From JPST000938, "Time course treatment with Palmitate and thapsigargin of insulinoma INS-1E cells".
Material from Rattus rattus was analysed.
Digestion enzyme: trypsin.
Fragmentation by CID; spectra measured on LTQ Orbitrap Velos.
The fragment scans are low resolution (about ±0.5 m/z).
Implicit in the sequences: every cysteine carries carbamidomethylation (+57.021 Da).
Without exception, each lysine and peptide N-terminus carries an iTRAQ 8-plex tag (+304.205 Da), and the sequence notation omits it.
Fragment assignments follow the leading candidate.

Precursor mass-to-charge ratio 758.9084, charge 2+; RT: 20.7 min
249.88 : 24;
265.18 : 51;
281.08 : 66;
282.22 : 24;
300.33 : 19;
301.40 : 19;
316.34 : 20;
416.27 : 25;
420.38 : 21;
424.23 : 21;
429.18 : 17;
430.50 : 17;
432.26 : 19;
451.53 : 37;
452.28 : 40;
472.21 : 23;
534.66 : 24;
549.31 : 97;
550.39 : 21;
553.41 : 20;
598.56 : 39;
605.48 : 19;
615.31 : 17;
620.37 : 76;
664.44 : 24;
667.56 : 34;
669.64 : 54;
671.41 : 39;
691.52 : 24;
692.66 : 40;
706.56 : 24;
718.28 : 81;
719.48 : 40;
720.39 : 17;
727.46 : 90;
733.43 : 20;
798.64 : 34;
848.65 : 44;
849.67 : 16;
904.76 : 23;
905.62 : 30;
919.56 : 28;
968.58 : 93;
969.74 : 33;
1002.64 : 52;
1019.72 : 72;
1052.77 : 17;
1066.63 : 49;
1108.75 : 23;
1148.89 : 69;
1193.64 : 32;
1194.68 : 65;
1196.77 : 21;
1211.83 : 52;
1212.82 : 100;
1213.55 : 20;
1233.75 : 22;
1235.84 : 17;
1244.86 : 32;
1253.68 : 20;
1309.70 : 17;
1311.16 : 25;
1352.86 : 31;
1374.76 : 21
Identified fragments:
451.53 → y1 +K
598.56 → y2 +M[Oxidation]
669.64 → y3 +A
798.64 → y4 +E
968.58 → y6 +AV
549.31 → b2 +ED
620.37 → b3 +A
848.65 → b5 +VE
919.56 → b6 +A
1066.63 → b7 +M[Oxidation]
691.52 → a4
550.39 → b2 isotope
849.67 → b5 isotope
969.74 → y6 isotope
Putative peptide: EDAVEAM[Oxidation]K
Estimated confidence: very high, 99%
Monoisotopic mass: 1515.8064 Da
Mass error: -2.7 ppm
Intensity explained: 28%
Cleavages seen: 6 of 7
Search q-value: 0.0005
Observed mass: 1515.802 Da